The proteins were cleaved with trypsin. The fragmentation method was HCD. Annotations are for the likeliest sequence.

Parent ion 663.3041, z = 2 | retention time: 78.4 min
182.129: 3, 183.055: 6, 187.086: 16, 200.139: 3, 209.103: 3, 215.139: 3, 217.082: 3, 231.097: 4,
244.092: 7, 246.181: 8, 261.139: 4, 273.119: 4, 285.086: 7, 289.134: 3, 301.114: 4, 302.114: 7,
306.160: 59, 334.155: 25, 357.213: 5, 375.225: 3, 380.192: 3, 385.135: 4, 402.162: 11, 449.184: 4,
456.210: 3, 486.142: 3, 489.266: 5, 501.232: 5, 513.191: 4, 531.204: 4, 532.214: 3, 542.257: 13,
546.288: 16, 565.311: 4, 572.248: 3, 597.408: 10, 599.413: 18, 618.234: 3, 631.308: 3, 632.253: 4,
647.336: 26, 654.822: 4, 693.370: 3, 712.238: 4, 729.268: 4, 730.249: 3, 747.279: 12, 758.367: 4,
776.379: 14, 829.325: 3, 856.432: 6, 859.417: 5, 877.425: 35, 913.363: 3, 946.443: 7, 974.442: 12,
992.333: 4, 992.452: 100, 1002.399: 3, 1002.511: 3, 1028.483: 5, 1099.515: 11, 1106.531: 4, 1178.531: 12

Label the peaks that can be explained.
- 246.181: y2 +VK
- 375.225: y3 +E
- 489.266: y4 +N
- 546.288: y5 +G
- 647.336: y6 +T
- 776.379: y7 +E
- 877.425: y8 +T
- 992.452: y9 +D
- 1178.531: y10 +W
- 334.155: b2 +FW
- 449.184: b3 +D
- 357.213: y3-H2O
- 758.367: y7-H2O
- 859.417: y8-H2O
- 974.442: y9-H2O
- 532.214: b4-H2O
- 306.160: a2
- 217.082: int(DT)
- 231.097: int(TE)
- 244.092: int(NE)
- 273.119: int(TGN)
- 301.114: int(GNE)
- 302.114: int(WD)
- 402.162: int(ETGN)

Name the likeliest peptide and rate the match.
1) FWDTETGNEVK 99%
Likely co-fragmented peptide: QVAGDYQAAFTR [z=2] - y5 565.311, y6 693.370, y7 856.432, y9 1028.483, y10 1099.515